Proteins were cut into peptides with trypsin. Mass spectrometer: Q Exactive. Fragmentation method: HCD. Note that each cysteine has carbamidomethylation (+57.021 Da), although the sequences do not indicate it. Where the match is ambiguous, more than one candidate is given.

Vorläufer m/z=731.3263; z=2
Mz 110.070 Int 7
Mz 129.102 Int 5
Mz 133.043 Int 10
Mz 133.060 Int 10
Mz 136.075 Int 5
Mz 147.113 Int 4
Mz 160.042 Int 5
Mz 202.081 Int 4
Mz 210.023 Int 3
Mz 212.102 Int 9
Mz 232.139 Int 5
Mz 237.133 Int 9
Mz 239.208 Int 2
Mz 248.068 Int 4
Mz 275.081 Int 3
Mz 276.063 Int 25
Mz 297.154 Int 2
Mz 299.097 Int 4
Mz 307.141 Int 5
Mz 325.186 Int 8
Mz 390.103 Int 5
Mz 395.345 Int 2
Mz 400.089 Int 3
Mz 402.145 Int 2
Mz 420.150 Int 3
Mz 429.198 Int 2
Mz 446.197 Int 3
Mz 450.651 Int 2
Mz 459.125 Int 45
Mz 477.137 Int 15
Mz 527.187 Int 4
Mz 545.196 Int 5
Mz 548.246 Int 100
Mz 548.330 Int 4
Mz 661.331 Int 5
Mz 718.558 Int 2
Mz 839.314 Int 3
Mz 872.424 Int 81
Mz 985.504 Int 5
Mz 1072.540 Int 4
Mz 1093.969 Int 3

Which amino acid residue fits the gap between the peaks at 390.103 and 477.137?
Taking the difference yields 87.034, in agreement with serine (S), residue mass 87.032.

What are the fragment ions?
147.113 is y1, 307.141 is y2, 548.246 is y5, 661.331 is y6, 872.424 is y8, 985.504 is y9, 1072.540 is y10, 276.063 is b2, 390.103 is b3, 477.137 is b4, 129.102 is y1-H2O, 459.125 is b4-H2O, 248.068 is a2, 202.081 is internal NS, 212.102 is internal PN, 275.081 is internal CN, 325.186 is internal IPN, 402.145 is internal PGSC, 133.043 is imm. C(cam)

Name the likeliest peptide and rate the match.
DCNSIPNIPGSCK
Posterior probability: 99%

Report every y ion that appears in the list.
y1, y2, y5, y6, y8, y9 and y10.